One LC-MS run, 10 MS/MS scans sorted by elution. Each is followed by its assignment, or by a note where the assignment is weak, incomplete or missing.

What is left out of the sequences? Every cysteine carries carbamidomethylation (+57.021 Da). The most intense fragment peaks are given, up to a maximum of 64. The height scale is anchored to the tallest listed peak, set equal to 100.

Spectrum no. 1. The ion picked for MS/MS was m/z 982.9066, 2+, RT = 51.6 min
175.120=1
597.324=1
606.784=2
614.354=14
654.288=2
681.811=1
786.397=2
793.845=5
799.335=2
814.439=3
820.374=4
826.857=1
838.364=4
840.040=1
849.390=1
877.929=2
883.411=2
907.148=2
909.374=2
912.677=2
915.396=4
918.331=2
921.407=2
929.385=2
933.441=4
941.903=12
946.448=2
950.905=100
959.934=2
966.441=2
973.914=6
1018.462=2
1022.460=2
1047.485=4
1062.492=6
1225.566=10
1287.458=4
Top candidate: GAGEGMGEGGDM(ox)NGDWRPR
ID confidence: 60%
Assigned peaks:
175.120=1 "y1"
597.324=1 "y4-NH3"
606.784=2 "unassigned"
614.354=14 "y4"
654.288=2 "unassigned"
681.811=1 "unassigned"
786.397=2 "unassigned"
793.845=5 "unassigned"
799.335=2 "unassigned"
814.439=3 "unassigned"
820.374=4 "unassigned"
826.857=1 "unassigned"
838.364=4 "unassigned"
840.040=1 "unassigned"
849.390=1 "unassigned"
877.929=2 "unassigned"
883.411=2 "unassigned"
907.148=2 "unassigned"
909.374=2 "unassigned"
912.677=2 "unassigned"
915.396=4 "unassigned"
918.331=2 "b11"
921.407=2 "unassigned"
929.385=2 "unassigned"
933.441=4 "unassigned"
941.903=12 "unassigned"
946.448=2 "unassigned"
950.905=100 "p-CH4SO++"
959.934=2 "unassigned"
966.441=2 "unassigned"
973.914=6 "unassigned"
1018.462=2 "unassigned"
1022.460=2 "unassigned"
1047.485=4 "y8"
1062.492=6 "unassigned"
1225.566=10 "unassigned"
1287.458=4 "b15-CH4SO"

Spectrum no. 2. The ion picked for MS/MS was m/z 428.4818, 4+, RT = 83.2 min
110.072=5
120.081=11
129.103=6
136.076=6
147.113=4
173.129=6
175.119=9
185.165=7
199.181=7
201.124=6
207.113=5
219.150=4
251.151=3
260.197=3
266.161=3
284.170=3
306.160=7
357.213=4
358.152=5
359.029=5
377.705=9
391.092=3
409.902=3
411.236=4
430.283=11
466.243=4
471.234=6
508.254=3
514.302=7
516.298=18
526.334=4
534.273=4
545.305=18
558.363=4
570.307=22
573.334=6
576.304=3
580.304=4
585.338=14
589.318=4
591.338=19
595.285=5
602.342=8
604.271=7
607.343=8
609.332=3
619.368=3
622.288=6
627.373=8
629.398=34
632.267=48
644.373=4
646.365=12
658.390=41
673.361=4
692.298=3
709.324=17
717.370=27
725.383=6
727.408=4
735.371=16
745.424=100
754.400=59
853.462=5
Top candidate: KLDCDILVYGHLHK
ID confidence: 99%
Error: +3.4 ppm | Intensity explained: 29% | Cleavages seen: 8 of 13 | Species: Toxoplasma gondii | Order not shown by the fragments: K1-L2, C4-D5, G10-L12
Assigned peaks:
110.072=5 "imm H"
120.081=11 "unassigned"
129.103=6 "y1-H2O"
136.076=6 "imm Y"
147.113=4 "y1"
173.129=6 "unassigned"
175.119=9 "unassigned"
185.165=7 "unassigned"
199.181=7 "unassigned"
201.124=6 "unassigned"
207.113=5 "unassigned"
219.150=4 "unassigned"
251.151=3 "unassigned"
260.197=3 "unassigned"
266.161=3 "y2-H2O"
284.170=3 "y2"
306.160=7 "unassigned"
357.213=4 "b3"
358.152=5 "YGH internal"
359.029=5 "unassigned"
377.705=9 "y6++"
391.092=3 "DCD internal"
409.902=3 "unassigned"
411.236=4 "unassigned"
430.283=11 "unassigned"
466.243=4 "unassigned"
471.234=6 "YGHL internal"
508.254=3 "unassigned"
514.302=7 "unassigned"
516.298=18 "unassigned"
526.334=4 "unassigned"
534.273=4 "unassigned"
545.305=18 "unassigned"
558.363=4 "unassigned"
570.307=22 "unassigned"
573.334=6 "unassigned"
576.304=3 "unassigned"
580.304=4 "b10-H2O++"
585.338=14 "unassigned"
589.318=4 "y10-NH3++"
591.338=19 "y5"
595.285=5 "unassigned"
602.342=8 "unassigned"
604.271=7 "unassigned"
607.343=8 "unassigned"
609.332=3 "unassigned"
619.368=3 "unassigned"
622.288=6 "unassigned"
627.373=8 "unassigned"
629.398=34 "unassigned"
632.267=48 "b5"
644.373=4 "unassigned"
646.365=12 "unassigned"
658.390=41 "unassigned"
673.361=4 "unassigned"
692.298=3 "unassigned"
709.324=17 "unassigned"
717.370=27 "unassigned"
725.383=6 "unassigned"
727.408=4 "unassigned"
735.371=16 "y12++"
745.424=100 "unassigned"
754.400=59 "y6"
853.462=5 "y7"

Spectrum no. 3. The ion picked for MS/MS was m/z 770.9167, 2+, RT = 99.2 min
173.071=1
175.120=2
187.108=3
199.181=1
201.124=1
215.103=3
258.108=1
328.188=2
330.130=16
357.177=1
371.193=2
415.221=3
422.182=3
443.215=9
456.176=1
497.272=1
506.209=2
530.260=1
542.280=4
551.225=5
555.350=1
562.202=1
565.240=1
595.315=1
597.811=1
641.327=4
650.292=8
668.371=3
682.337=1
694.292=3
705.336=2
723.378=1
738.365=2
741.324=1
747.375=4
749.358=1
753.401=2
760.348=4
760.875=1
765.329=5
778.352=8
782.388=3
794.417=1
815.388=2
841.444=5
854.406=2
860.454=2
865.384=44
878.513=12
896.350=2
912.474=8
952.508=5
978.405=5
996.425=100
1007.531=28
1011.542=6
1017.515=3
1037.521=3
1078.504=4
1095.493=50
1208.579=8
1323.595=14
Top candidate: LLESSVASLHDLEK
ID confidence: 90%
Error: +2.9 ppm | Intensity explained: 6% | Cleavages seen: 4 of 13 | Species: Toxoplasma gondii | Order not shown by the fragments: L1-S5, S8-L9, H10-K14
Assigned peaks:
173.071=1 "unassigned"
175.120=2 "unassigned"
187.108=3 "unassigned"
199.181=1 "a2"
201.124=1 "unassigned"
215.103=3 "unassigned"
258.108=1 "unassigned"
328.188=2 "unassigned"
330.130=16 "unassigned"
357.177=1 "unassigned"
371.193=2 "unassigned"
415.221=3 "unassigned"
422.182=3 "unassigned"
443.215=9 "unassigned"
456.176=1 "unassigned"
497.272=1 "y9-H2O++"
506.209=2 "unassigned"
530.260=1 "unassigned"
542.280=4 "unassigned"
551.225=5 "unassigned"
555.350=1 "unassigned"
562.202=1 "unassigned"
565.240=1 "unassigned"
595.315=1 "unassigned"
597.811=1 "unassigned"
641.327=4 "y5"
650.292=8 "unassigned"
668.371=3 "unassigned"
682.337=1 "unassigned"
694.292=3 "unassigned"
705.336=2 "unassigned"
723.378=1 "unassigned"
738.365=2 "unassigned"
741.324=1 "unassigned"
747.375=4 "unassigned"
749.358=1 "unassigned"
753.401=2 "unassigned"
760.348=4 "unassigned"
760.875=1 "unassigned"
765.329=5 "unassigned"
778.352=8 "unassigned"
782.388=3 "unassigned"
794.417=1 "unassigned"
815.388=2 "unassigned"
841.444=5 "y7"
854.406=2 "unassigned"
860.454=2 "unassigned"
865.384=44 "unassigned"
878.513=12 "unassigned"
896.350=2 "unassigned"
912.474=8 "y8"
952.508=5 "unassigned"
978.405=5 "unassigned"
996.425=100 "unassigned"
1007.531=28 "unassigned"
1011.542=6 "y9"
1017.515=3 "unassigned"
1037.521=3 "unassigned"
1078.504=4 "unassigned"
1095.493=50 "unassigned"
1208.579=8 "unassigned"
1323.595=14 "unassigned"
Likely co-fragmented peptide: DVDLVMSQVECSR [z=2] - 175.120 -> y1, 215.103 -> b2, 330.130 -> b3, 422.182 -> y3, 443.215 -> b4, 542.280 -> b5, 551.225 -> y4, 650.292 -> y5, 778.352 -> y6, 865.384 -> y7, 996.425 -> y8, 1095.493 -> y9, 1208.579 -> y10, 1323.595 -> y11

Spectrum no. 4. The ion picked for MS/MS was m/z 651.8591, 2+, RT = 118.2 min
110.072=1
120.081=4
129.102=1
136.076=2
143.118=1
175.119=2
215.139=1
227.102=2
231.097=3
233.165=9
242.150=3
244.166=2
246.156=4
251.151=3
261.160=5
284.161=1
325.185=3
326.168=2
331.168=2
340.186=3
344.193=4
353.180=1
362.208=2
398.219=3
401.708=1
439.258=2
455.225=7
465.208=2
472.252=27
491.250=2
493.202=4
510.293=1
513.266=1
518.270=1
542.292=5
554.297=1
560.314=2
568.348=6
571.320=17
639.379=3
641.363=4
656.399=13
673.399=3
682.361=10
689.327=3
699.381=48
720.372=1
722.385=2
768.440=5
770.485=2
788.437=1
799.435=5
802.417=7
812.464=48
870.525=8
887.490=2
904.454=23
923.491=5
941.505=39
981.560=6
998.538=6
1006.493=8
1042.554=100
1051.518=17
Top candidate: FLTEIQVPEAR
ID confidence: 99%
Error: +4.4 ppm | Intensity explained: 66% | Cleavages seen: 8 of 10 | Species: Toxoplasma gondii | Order not shown by the fragments: F1-L2, P8-E9
Assigned peaks:
110.072=1 "unassigned"
120.081=4 "imm F"
129.102=1 "unassigned"
136.076=2 "unassigned"
143.118=1 "unassigned"
175.119=2 "y1"
215.139=1 "LT internal"
227.102=2 "PE internal"
231.097=3 "TE internal"
233.165=9 "a2"
242.150=3 "IQ internal"
244.166=2 "unassigned"
246.156=4 "y2"
251.151=3 "unassigned"
261.160=5 "b2"
284.161=1 "unassigned"
325.185=3 "QVP internal"
326.168=2 "unassigned"
331.168=2 "unassigned"
340.186=3 "unassigned"
344.193=4 "unassigned"
353.180=1 "unassigned"
362.208=2 "b3"
398.219=3 "y7-NH3++"
401.708=1 "unassigned"
439.258=2 "unassigned"
455.225=7 "y4-NH3"
465.208=2 "unassigned"
472.252=27 "y4"
491.250=2 "b4"
493.202=4 "unassigned"
510.293=1 "unassigned"
513.266=1 "y9-NH3++"
518.270=1 "unassigned"
542.292=5 "unassigned"
554.297=1 "y5-NH3"
560.314=2 "unassigned"
568.348=6 "unassigned"
571.320=17 "y5"
639.379=3 "unassigned"
641.363=4 "unassigned"
656.399=13 "unassigned"
673.399=3 "unassigned"
682.361=10 "unassigned"
689.327=3 "unassigned"
699.381=48 "y6"
720.372=1 "unassigned"
722.385=2 "unassigned"
768.440=5 "unassigned"
770.485=2 "unassigned"
788.437=1 "unassigned"
799.435=5 "unassigned"
802.417=7 "unassigned"
812.464=48 "y7"
870.525=8 "unassigned"
887.490=2 "unassigned"
904.454=23 "unassigned"
923.491=5 "y8-H2O"
941.505=39 "y8"
981.560=6 "unassigned"
998.538=6 "unassigned"
1006.493=8 "unassigned"
1042.554=100 "y9"
1051.518=17 "unassigned"

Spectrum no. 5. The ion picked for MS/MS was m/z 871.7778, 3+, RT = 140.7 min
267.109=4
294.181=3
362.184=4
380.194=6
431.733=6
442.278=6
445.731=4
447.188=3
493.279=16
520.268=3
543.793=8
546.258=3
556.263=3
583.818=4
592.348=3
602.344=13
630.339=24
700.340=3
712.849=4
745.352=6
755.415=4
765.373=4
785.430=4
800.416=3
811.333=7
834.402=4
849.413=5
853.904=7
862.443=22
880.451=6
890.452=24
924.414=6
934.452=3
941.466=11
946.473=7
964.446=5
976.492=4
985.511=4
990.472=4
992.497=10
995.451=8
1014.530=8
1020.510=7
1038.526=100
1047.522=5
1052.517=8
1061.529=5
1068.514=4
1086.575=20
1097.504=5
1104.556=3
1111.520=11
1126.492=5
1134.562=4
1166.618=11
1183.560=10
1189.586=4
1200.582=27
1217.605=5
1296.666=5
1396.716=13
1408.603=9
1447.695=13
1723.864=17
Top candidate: HELLHPYPVMTEKPGEYVAQFK
ID confidence: 99%
Error: +0.7 ppm | Intensity explained: 62% | Cleavages seen: 13 of 21 | Species: Toxoplasma gondii | Order not shown by the fragments: H1-E2, P6-Y7, P8-V9, T11-E12, G15-E16, V18-Q20, F21-K22
Assigned peaks:
267.109=4 "b2"
294.181=3 "y2"
362.184=4 "b3-H2O"
380.194=6 "b3"
431.733=6 "unassigned"
442.278=6 "unassigned"
445.731=4 "b7++"
447.188=3 "PGEY internal"
493.279=16 "b4"
520.268=3 "unassigned"
543.793=8 "b9++"
546.258=3 "PGEYV internal"
556.263=3 "unassigned"
583.818=4 "y10++"
592.348=3 "y5"
602.344=13 "a5"
630.339=24 "b5"
700.340=3 "unassigned"
712.849=4 "unassigned"
745.352=6 "unassigned"
755.415=4 "y6"
765.373=4 "unassigned"
785.430=4 "unassigned"
800.416=3 "unassigned"
811.333=7 "unassigned"
834.402=4 "unassigned"
849.413=5 "unassigned"
853.904=7 "unassigned"
862.443=22 "y15++"
880.451=6 "unassigned"
890.452=24 "b7"
924.414=6 "unassigned"
934.452=3 "unassigned"
941.466=11 "y8"
946.473=7 "unassigned"
964.446=5 "unassigned"
976.492=4 "unassigned"
985.511=4 "unassigned"
990.472=4 "unassigned"
992.497=10 "y17++"
995.451=8 "unassigned"
1014.530=8 "unassigned"
1020.510=7 "y9-H2O"
1038.526=100 "y9"
1047.522=5 "unassigned"
1052.517=8 "b18-NH3++"
1061.529=5 "unassigned"
1068.514=4 "unassigned"
1086.575=20 "b9"
1097.504=5 "unassigned"
1104.556=3 "unassigned"
1111.520=11 "unassigned"
1126.492=5 "unassigned"
1134.562=4 "unassigned"
1166.618=11 "y10"
1183.560=10 "unassigned"
1189.586=4 "unassigned"
1200.582=27 "unassigned"
1217.605=5 "b10"
1296.666=5 "unassigned"
1396.716=13 "y12"
1408.603=9 "unassigned"
1447.695=13 "b12"
1723.864=17 "y15"

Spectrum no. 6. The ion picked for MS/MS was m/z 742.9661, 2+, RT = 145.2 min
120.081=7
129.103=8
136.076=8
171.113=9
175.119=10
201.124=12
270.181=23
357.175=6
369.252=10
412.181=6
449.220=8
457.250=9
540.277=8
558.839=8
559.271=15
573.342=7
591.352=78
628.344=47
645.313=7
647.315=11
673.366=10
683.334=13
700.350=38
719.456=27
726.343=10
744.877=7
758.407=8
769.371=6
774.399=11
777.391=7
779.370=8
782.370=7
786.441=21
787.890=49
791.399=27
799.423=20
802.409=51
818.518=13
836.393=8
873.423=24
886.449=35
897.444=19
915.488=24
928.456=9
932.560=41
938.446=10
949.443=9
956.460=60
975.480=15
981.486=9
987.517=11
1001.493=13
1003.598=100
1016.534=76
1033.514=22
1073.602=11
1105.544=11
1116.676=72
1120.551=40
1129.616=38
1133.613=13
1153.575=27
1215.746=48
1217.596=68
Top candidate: AVVVLANVKPFTVK
ID confidence: 99%
Error: +3.4 ppm | Intensity explained: 31% | Cleavages seen: 8 of 13 | Species: Toxoplasma gondii | Order not shown by the fragments: A1-V2, P10-K14
Assigned peaks:
120.081=7 "imm F"
129.103=8 "y1-H2O"
136.076=8 "unassigned"
171.113=9 "b2"
175.119=10 "unassigned"
201.124=12 "unassigned"
270.181=23 "b3"
357.175=6 "unassigned"
369.252=10 "b4"
412.181=6 "unassigned"
449.220=8 "unassigned"
457.250=9 "unassigned"
540.277=8 "unassigned"
558.839=8 "y10++"
559.271=15 "unassigned"
573.342=7 "y5-H2O"
591.352=78 "y5"
628.344=47 "unassigned"
645.313=7 "unassigned"
647.315=11 "unassigned"
673.366=10 "unassigned"
683.334=13 "unassigned"
700.350=38 "unassigned"
719.456=27 "y6"
726.343=10 "unassigned"
744.877=7 "unassigned"
758.407=8 "unassigned"
769.371=6 "unassigned"
774.399=11 "unassigned"
777.391=7 "unassigned"
779.370=8 "unassigned"
782.370=7 "unassigned"
786.441=21 "unassigned"
787.890=49 "unassigned"
791.399=27 "unassigned"
799.423=20 "unassigned"
802.409=51 "unassigned"
818.518=13 "y7"
836.393=8 "unassigned"
873.423=24 "unassigned"
886.449=35 "unassigned"
897.444=19 "unassigned"
915.488=24 "unassigned"
928.456=9 "unassigned"
932.560=41 "y8"
938.446=10 "unassigned"
949.443=9 "unassigned"
956.460=60 "unassigned"
975.480=15 "unassigned"
981.486=9 "unassigned"
987.517=11 "unassigned"
1001.493=13 "unassigned"
1003.598=100 "y9"
1016.534=76 "unassigned"
1033.514=22 "unassigned"
1073.602=11 "unassigned"
1105.544=11 "unassigned"
1116.676=72 "y10"
1120.551=40 "unassigned"
1129.616=38 "unassigned"
1133.613=13 "unassigned"
1153.575=27 "unassigned"
1215.746=48 "y11"
1217.596=68 "unassigned"
Likely co-fragmented peptide: IPENAKPPYPSFSVGWQGPR [z=3] - 175.119 -> y1, 457.250 -> y4, 700.350 -> y6, 799.423 -> y7, 1120.551 -> y10

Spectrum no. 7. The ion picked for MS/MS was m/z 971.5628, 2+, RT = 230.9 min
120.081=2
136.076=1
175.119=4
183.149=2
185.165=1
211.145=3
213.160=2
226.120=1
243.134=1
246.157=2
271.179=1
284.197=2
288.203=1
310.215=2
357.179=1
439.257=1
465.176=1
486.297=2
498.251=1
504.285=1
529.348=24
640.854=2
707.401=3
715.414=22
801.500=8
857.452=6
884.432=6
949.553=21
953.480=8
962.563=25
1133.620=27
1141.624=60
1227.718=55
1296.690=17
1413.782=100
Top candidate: VLALTFRPLTDADVAALR
ID confidence: 90%
Error: +3.2 ppm | Intensity explained: 76% | Cleavages seen: 7 of 17 | Species: Toxoplasma gondii | Order not shown by the fragments: V1-L2, L4-R7, P8-D11, A12-D13, V14-A16
Assigned peaks:
120.081=2 "imm F"
136.076=1 "unassigned"
175.119=4 "y1"
183.149=2 "PL-CO internal"
185.165=1 "a2"
211.145=3 "PL internal"
213.160=2 "b2"
226.120=1 "unassigned"
243.134=1 "unassigned"
246.157=2 "unassigned"
271.179=1 "y2-NH3"
284.197=2 "b3"
288.203=1 "y2"
310.215=2 "unassigned"
357.179=1 "ADVA internal"
439.257=1 "unassigned"
465.176=1 "unassigned"
486.297=2 "unassigned"
498.251=1 "unassigned"
504.285=1 "unassigned"
529.348=24 "y5"
640.854=2 "y12-NH3++"
707.401=3 "unassigned"
715.414=22 "y7"
801.500=8 "b7"
857.452=6 "unassigned"
884.432=6 "unassigned"
949.553=21 "unassigned"
953.480=8 "unassigned"
962.563=25 "p-H2O++"
1133.620=27 "unassigned"
1141.624=60 "y11"
1227.718=55 "b11"
1296.690=17 "unassigned"
1413.782=100 "b13"

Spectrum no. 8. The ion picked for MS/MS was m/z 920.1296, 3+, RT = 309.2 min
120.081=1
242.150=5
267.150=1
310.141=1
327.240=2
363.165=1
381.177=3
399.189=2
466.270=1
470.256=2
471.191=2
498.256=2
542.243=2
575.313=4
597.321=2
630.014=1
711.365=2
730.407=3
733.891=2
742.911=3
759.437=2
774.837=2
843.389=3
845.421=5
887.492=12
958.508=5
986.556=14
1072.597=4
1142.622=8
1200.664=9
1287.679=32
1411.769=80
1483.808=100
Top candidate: FFSTTSSSSSASAVPTAALLDALHSFR
ID confidence: 60%
Assigned peaks:
120.081=1 "imm F"
242.150=5 "unassigned"
267.150=1 "a2"
310.141=1 "unassigned"
327.240=2 "unassigned"
363.165=1 "unassigned"
381.177=3 "unassigned"
399.189=2 "unassigned"
466.270=1 "unassigned"
470.256=2 "unassigned"
471.191=2 "unassigned"
498.256=2 "unassigned"
542.243=2 "unassigned"
575.313=4 "unassigned"
597.321=2 "unassigned"
630.014=1 "unassigned"
711.365=2 "unassigned"
730.407=3 "y6"
733.891=2 "unassigned"
742.911=3 "unassigned"
759.437=2 "unassigned"
774.837=2 "unassigned"
843.389=3 "unassigned"
845.421=5 "y7"
887.492=12 "unassigned"
958.508=5 "y8"
986.556=14 "unassigned"
1072.597=4 "unassigned"
1142.622=8 "y10"
1200.664=9 "unassigned"
1287.679=32 "unassigned"
1411.769=80 "y13"
1483.808=100 "unassigned"

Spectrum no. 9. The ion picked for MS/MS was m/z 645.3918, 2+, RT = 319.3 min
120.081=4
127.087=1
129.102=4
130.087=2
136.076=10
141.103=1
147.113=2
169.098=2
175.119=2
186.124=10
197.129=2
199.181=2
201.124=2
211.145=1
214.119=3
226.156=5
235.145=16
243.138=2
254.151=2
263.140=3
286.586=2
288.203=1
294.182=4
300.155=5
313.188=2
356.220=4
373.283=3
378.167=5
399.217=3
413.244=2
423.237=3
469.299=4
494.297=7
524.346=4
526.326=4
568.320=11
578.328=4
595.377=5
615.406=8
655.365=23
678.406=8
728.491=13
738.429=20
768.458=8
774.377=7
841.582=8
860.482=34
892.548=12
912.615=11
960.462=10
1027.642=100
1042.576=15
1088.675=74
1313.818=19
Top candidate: YVDALLLELLK
ID confidence: 99%
Error: +3.7 ppm | Intensity explained: 38% | Cleavages seen: 7 of 10 | Order not shown by the fragments: Y1-V2, L7-E8
Assigned peaks:
120.081=4 "unassigned"
127.087=1 "unassigned"
129.102=4 "y1-H2O"
130.087=2 "y1-NH3"
136.076=10 "imm Y"
141.103=1 "unassigned"
147.113=2 "y1"
169.098=2 "unassigned"
175.119=2 "unassigned"
186.124=10 "unassigned"
197.129=2 "unassigned"
199.181=2 "unassigned"
201.124=2 "unassigned"
211.145=1 "unassigned"
214.119=3 "unassigned"
226.156=5 "unassigned"
235.145=16 "a2"
243.138=2 "unassigned"
254.151=2 "unassigned"
263.140=3 "b2"
286.586=2 "unassigned"
288.203=1 "unassigned"
294.182=4 "unassigned"
300.155=5 "DAL internal"
313.188=2 "unassigned"
356.220=4 "LLE internal"
373.283=3 "y3"
378.167=5 "b3"
399.217=3 "unassigned"
413.244=2 "DALL internal"
423.237=3 "unassigned"
469.299=4 "unassigned"
494.297=7 "unassigned"
524.346=4 "unassigned"
526.326=4 "unassigned"
568.320=11 "unassigned"
578.328=4 "unassigned"
595.377=5 "unassigned"
615.406=8 "y5"
655.365=23 "unassigned"
678.406=8 "unassigned"
728.491=13 "y6"
738.429=20 "unassigned"
768.458=8 "unassigned"
774.377=7 "unassigned"
841.582=8 "y7"
860.482=34 "unassigned"
892.548=12 "unassigned"
912.615=11 "y8"
960.462=10 "unassigned"
1027.642=100 "y9"
1042.576=15 "unassigned"
1088.675=74 "unassigned"
1313.818=19 "unassigned"

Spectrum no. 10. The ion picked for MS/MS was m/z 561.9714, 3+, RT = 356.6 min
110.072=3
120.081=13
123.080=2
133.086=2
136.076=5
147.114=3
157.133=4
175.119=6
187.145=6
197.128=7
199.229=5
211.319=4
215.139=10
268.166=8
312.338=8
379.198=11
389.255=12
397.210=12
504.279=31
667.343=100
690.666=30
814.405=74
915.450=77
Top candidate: ELATLLQTFYDTLR
ID confidence: 90%
Error: +2.6 ppm | Intensity explained: 78% | Cleavages seen: 6 of 13 | Species: Toxoplasma gondii | Order not shown by the fragments: E1-Q7, T12-L13
Assigned peaks:
110.072=3 "unassigned"
120.081=13 "imm F"
123.080=2 "unassigned"
133.086=2 "unassigned"
136.076=5 "imm Y"
147.114=3 "unassigned"
157.133=4 "unassigned"
175.119=6 "y1"
187.145=6 "unassigned"
197.128=7 "unassigned"
199.229=5 "unassigned"
211.319=4 "unassigned"
215.139=10 "a2"
268.166=8 "unassigned"
312.338=8 "unassigned"
379.198=11 "unassigned"
389.255=12 "y3"
397.210=12 "b4-H2O"
504.279=31 "y4"
667.343=100 "y5"
690.666=30 "unassigned"
814.405=74 "y6"
915.450=77 "y7"

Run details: The study covers Homo sapiens and Toxoplasma gondii RH. Sample details: strain: RH AP2XII-1 mAID / AP2XI-2 mAID; material: infected human foreskin fibroblast cells; genotype: AP2XII-1 and AP2XI-2 conditional double knockdown (auxin-inducible degron); treatment: indole-3-acetic acid (AP2 depletion); time: 48 h; medium: DMEM with 10% fetal bovine serum. Peptides were produced with trypsin as the protease. Measured on Q Exactive HF.